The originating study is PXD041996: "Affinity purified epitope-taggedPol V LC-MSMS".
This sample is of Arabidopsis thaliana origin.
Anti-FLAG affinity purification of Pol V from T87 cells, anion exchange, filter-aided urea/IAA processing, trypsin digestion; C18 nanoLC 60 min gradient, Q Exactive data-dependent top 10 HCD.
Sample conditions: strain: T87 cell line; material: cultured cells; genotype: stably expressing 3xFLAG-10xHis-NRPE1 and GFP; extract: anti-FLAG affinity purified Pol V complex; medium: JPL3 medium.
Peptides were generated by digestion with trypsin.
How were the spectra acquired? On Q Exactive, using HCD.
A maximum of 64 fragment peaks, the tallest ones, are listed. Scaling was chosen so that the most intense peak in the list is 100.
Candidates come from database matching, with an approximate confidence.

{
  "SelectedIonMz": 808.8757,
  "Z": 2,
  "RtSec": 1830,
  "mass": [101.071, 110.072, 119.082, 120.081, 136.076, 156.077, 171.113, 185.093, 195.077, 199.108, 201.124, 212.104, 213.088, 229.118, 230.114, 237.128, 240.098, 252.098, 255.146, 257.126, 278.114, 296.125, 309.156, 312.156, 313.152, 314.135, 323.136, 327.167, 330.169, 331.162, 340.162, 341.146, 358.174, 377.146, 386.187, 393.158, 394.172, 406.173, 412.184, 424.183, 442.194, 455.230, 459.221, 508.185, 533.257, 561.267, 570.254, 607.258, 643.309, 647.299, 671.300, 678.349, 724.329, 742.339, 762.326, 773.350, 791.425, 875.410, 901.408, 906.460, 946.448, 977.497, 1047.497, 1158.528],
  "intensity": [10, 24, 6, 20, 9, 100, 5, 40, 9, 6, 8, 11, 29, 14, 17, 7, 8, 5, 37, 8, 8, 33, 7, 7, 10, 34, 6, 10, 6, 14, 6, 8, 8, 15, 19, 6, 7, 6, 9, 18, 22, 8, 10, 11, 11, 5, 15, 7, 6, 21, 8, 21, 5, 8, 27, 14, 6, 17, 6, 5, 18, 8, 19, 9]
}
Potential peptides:
1. DPTQQTAIDNFMVH (0.99)
Elemental formula: C69H105N19O24S; Precursor error: +4.2 ppm; Observed mass: 1615.737 Da; Stretches of unproven order: D1-P2
Peak identities:
- y1, 156.077
- a2, 185.093
- y2, 255.146
- b3, 314.135
- b3-H2O, 296.125
- b2, 213.088
- y6, 762.326
- imm(H), 110.072
- b4, 442.194
- y5, 647.299
- imm(F), 120.081
- y9, 1047.497
- y3, 386.187
- b4-H2O, 424.183
- y8, 946.448
- int(TQ), 230.114
- y7, 875.410
- int(DNF), 377.146
- b5, 570.254
- int(ID), 229.118
- y4, 533.257
- int(DNFM), 508.185
- int(TQ-H2O), 212.104
- int(TQQT), 459.221
- int(PTQ), 327.167
- imm(Q), 101.071
- y10-NH3, 1158.528
- b2-H2O, 195.077
- int(PTQQ), 455.230
- b7, 742.339
- int(ID-CO), 201.124
- b6, 671.300
- int(TQQ), 358.174
- int(QQ), 257.126
- int(PTQ-H2O), 309.156
- int(NFM), 393.158
- int(PT), 199.108
- int(TQQ-H2O), 340.162
- y11-H2O 2+, 643.309
- b7-H2O, 724.329
- int(PT-CO), 171.113